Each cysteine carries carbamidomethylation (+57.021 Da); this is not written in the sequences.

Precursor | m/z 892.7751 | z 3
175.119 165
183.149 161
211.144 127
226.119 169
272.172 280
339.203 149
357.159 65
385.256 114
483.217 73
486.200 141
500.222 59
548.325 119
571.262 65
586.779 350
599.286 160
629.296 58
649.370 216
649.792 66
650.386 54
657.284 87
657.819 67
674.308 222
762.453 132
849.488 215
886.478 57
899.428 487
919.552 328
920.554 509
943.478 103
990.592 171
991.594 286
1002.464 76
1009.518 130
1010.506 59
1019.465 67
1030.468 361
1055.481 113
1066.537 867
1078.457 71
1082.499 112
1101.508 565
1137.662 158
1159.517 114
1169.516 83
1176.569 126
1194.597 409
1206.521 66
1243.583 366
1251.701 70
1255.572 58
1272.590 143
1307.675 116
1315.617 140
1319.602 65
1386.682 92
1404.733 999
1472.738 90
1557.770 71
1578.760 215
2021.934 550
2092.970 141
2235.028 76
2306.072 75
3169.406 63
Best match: SSKDQQPQMELPLQGCSITYIPR (99%)
Chemical formula: C114H186N32O38S2
Explained intensity: 54%
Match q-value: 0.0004
Species: Cricetulus griseus
Residues whose order the peaks leave open: S1-Q6, P7-Q8
Annotation:
175.119 165 y1
183.149 161 internal LP-CO
211.144 127 internal LP
226.119 169 internal QP
272.172 280 y2
339.203 149 internal PLQ
357.159 65 internal PQM
385.256 114 y3
483.217 73 unassigned
486.200 141 internal PQME
500.222 59 unassigned
548.325 119 y4
571.262 65 b10-H2O++
586.779 350 unassigned
599.286 160 internal PQMEL
629.296 58 unassigned
649.370 216 y5
649.792 66 unassigned
650.386 54 unassigned
657.284 87 b6-NH3
657.819 67 unassigned
674.308 222 b6
762.453 132 y6
849.488 215 y7
886.478 57 unassigned
899.428 487 b8
919.552 328 unassigned
920.554 509 unassigned
943.478 103 unassigned
990.592 171 unassigned
991.594 286 unassigned
1002.464 76 a9
1009.518 130 y8
1010.506 59 unassigned
1019.465 67 unassigned
1030.468 361 b9
1055.481 113 unassigned
1066.537 867 y9
1078.457 71 unassigned
1082.499 112 unassigned
1101.508 565 unassigned
1137.662 158 unassigned
1159.517 114 b10
1169.516 83 unassigned
1176.569 126 y10-H2O
1194.597 409 y10
1206.521 66 unassigned
1243.583 366 unassigned
1251.701 70 unassigned
1255.572 58 b11-NH3
1272.590 143 b11
1307.675 116 y11
1315.617 140 unassigned
1319.602 65 unassigned
1386.682 92 unassigned
1404.733 999 y12
1472.738 90 unassigned
1557.770 71 unassigned
1578.760 215 unassigned
2021.934 550 unassigned
2092.970 141 unassigned
2235.028 76 unassigned
2306.072 75 unassigned
3169.406 63 unassigned

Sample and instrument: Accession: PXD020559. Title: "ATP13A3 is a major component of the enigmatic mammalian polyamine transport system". The specimen is from Cricetulus griseus. Proteins were cut into peptides with trypsin. Instrument for these spectra: Q Exactive HF. Where isotope peaks gave a fragment's charge, it was converted to its singly charged m/z.